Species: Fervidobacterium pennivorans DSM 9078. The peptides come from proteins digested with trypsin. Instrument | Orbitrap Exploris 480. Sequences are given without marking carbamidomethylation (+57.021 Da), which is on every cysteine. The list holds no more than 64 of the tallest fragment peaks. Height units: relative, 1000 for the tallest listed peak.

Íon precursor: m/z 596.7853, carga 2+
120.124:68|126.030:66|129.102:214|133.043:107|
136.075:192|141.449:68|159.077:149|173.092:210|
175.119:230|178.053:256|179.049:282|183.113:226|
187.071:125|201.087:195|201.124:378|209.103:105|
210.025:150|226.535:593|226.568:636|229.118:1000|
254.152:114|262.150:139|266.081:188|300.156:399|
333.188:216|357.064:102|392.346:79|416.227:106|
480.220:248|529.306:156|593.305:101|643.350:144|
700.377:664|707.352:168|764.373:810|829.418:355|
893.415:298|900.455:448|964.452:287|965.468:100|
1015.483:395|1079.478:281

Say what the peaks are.
229.118 -> b2, 764.373 -> y7, 700.377 -> y7-64, 900.455 -> y9-64, 300.156 -> b3, 1015.483 -> y10-64, 201.124 -> a2, 829.418 -> y8-64, 893.415 -> y8, 964.452 -> y9, 1079.478 -> y10, 480.220 -> y4, 175.119 -> y1, 333.188 -> y3, 173.092 -> internal AE-28, 201.087 -> internal AE, 707.352 -> y6, 529.306 -> y5-64, 159.077 -> internal AS, 643.350 -> y6-64, 262.150 -> y2, 187.071 -> internal DA, 416.227 -> y4-64, 593.305 -> y5

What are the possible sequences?
1) LDAEGNIM(ox)ASR, confident, 99%

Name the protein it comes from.
Fibronectin type-III domain-containing protein (Ferpe_1845, H9UEF3), residues 901 to 911.

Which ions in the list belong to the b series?
b2 and b3.

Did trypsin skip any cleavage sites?
Zero missed sites.